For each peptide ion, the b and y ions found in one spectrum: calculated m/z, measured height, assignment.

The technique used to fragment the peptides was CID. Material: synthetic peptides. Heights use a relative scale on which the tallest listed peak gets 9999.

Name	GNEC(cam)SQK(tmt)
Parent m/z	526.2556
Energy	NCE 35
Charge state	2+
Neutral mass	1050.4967
'172.072' '100' [b2]
'301.114' '1600' [b3]
'376.276' '9198' [y1]
'440.723' '2900' [y5++]
'461.145' '1600' [b4]
'504.334' '9999' [y2]
'548.177' '1300' [b5]
'591.366' '4499' [y3]
'676.236' '1600' [b6]
'751.397' '3300' [y4]
'880.440' '200' [y5]
//

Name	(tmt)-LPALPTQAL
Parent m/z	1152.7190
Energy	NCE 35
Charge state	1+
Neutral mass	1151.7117
'343.254' '1100' [b1]
'440.307' '500' [b2]
'511.344' '3200' [b3]
'529.298' '3200' [y5]
'624.428' '9999' [b4]
'642.382' '1000' [y6]
'721.481' '100' [b5]
'810.472' '7402' [y8]
'822.529' '800' [b6]
'950.587' '3200' [b7]
'1021.624' '4599' [b8]
//

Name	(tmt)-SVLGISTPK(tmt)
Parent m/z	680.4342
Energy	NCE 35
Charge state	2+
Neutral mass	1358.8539
'317.202' '2700' [b1]
'331.208' '900' [y4++]
'376.276' '5898' [y1]
'387.750' '100' [y5++]
'416.271' '4399' [b2]
'472.803' '500' [y7++]
'473.328' '9999' [y2]
'522.337' '400' [y8++]
'529.355' '6201' [b3]
'574.376' '2600' [y3]
'586.376' '5898' [b4]
'661.408' '7402' [y4]
'699.460' '5000' [b5]
'774.492' '1600' [y5]
'786.492' '2500' [b6]
'831.514' '7402' [y6]
'887.540' '2500' [b7]
'944.598' '3501' [y7]
'984.593' '1100' [b8]
'1043.666' '1500' [y8]
//

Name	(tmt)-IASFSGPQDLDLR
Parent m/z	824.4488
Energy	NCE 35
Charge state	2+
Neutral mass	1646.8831
'288.203' '9301' [y2]
'343.254' '3300' [b1]
'414.291' '1300' [b2]
'457.241' '200' [y8++]
'501.323' '1100' [b3]
'516.314' '2800' [y4]
'574.291' '200' [y10++]
'631.341' '900' [y5]
'648.392' '1700' [b4]
'735.424' '2800' [b5]
'792.445' '6298' [b6]
'856.452' '300' [y7]
'889.498' '400' [b7]
'913.474' '2700' [y8]
'1000.506' '2300' [y9]
'1017.557' '500' [b8]
'1132.584' '5497' [b9]
'1147.574' '1400' [y10]
'1234.606' '1600' [y11]
'1245.668' '1300' [b10]
'1305.643' '4399' [y12]
'1360.695' '9999' [b11]
'1473.779' '600' [b12]
//

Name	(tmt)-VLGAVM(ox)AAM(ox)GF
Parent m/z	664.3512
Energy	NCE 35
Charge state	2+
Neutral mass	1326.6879
'223.108' '167' [y2]
'329.239' '1333' [b1]
'370.143' '4332' [y3]
'441.180' '1500' [y4]
'442.323' '9999' [b2]
'499.344' '9161' [b3]
'512.217' '2166' [y5]
'570.381' '2833' [b4]
'669.450' '2500' [b5]
'758.321' '833' [y7]
'816.485' '4499' [b6]
'829.358' '333' [y8]
'886.380' '1333' [y9]
'887.522' '3665' [b7]
'958.559' '8164' [b8]
'999.464' '1333' [y10]
'1105.595' '333' [b9]
'1162.616' '333' [b10]
//

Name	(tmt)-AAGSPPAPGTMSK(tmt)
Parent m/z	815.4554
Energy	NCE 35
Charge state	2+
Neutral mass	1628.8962
'301.207' '1400' [b1]
'372.244' '1800' [b2]
'376.276' '400' [y1]
'425.239' '200' [y6++]
'429.266' '2900' [b3]
'463.308' '800' [y2]
'516.298' '7402' [b4]
'557.810' '6899' [y9++]
'594.348' '1300' [y3]
'613.351' '300' [b5]
'695.396' '1000' [y4]
'710.403' '800' [b6]
'752.417' '1100' [y5]
'781.441' '4499' [b7]
'849.470' '8700' [y6]
'920.507' '1300' [y7]
'1017.560' '2300' [y8]
'1036.562' '400' [b10]
'1114.613' '9999' [y9]
'1167.603' '300' [b11]
'1201.645' '800' [y10]
'1258.666' '500' [y11]
'1329.703' '400' [y12]
//